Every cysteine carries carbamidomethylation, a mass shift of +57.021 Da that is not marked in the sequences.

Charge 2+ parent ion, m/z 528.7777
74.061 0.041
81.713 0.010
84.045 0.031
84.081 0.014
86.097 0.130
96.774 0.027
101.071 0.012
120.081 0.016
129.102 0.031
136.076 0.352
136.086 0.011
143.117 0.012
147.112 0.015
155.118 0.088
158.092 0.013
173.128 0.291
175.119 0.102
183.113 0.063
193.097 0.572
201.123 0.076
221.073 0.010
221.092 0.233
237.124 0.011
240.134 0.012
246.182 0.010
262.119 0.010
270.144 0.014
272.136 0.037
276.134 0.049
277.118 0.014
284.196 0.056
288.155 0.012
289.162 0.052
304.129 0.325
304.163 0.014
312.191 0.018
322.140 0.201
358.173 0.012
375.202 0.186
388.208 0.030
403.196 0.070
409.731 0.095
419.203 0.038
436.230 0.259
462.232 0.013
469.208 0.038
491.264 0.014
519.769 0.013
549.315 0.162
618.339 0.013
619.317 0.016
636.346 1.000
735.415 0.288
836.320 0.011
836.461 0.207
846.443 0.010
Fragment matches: imm. T = 74.061 | imm. L/I = 86.097 | imm. F = 120.081 | imm. Y = 136.076 | y(1)-NH3 = 158.092 | internal-TV-CO = 173.128 | y(1) = 175.119 | internal-TV-H2O = 183.113 | a(2) = 193.097 | internal-TV = 201.123 | b(2) = 221.092 | internal-FN = 262.119 | internal-TVS-H2O = 270.144 | y(2)-NH3 = 272.136 | internal-TVS = 288.155 | y(2) = 289.162 | b(3)-H2O = 304.129 | b(3) = 322.140 | internal-IFN = 375.202 | b(4)-H2O = 403.196 | y(7)-H2O(2+) = 409.731 | y(3)-NH3 = 419.203 | y(3) = 436.230 | internal-SIFN = 462.232 | y(8)-H2O(2+) = 491.264 | precursor-H2O(2+) = 519.769 | y(4) = 549.315 | y(5)-H2O = 618.339 | y(5)-NH3 = 619.317 | y(5) = 636.346 | y(6) = 735.415 | y(7) = 836.461
Putative peptide: GYTVSIFNR - 99%
PTMs: none | Share of listed intensity explained: 90% | Backbone bonds with an ion: 7 of 8 | Protein: 6-phosphogluconate dehydrogenase, decarboxylating (gnd, P00350) | Location: 26-34 | Species: Escherichia coli | Residues the ladder does not order: G1-Y2

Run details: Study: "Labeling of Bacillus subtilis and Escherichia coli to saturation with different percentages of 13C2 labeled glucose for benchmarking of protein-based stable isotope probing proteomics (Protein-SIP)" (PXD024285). The study covers Escherichia coli and Bacillus subtilis subsp. subtilis 6051-HGW. Experimental condition: strain: K12; material: cells; medium: M9 minimal medium with glucose; treatment: glucose-2-13C labeling; dose: 0% 13C2 glucose (natural abundance). Enzyme: trypsin. Fragmentation by HCD; spectra measured on Q Exactive Plus.